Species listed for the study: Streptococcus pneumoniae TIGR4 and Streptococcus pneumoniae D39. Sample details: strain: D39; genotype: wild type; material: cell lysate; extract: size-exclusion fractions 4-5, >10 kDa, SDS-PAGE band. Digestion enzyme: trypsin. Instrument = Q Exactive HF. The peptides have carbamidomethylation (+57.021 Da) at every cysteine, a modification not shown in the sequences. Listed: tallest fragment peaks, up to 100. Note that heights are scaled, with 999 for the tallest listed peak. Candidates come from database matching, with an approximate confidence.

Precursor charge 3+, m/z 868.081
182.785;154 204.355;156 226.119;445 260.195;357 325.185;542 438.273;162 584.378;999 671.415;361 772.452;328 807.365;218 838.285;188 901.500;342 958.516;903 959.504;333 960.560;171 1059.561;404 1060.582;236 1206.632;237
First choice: VAAQNCYFENAGAFTGETSPQVLK
Confidence in the match: good, 90%
Modifications: only the fixed ones | Intensity explained: 78% | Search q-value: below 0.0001
Explained peaks:
260.195,y2
584.378,y5
671.415,y6
772.452,y7
901.500,y8
958.516,y9
1059.561,y10
1206.632,y11
226.119,internal-PQ
325.185,internal-PQV
438.273,internal-PQVL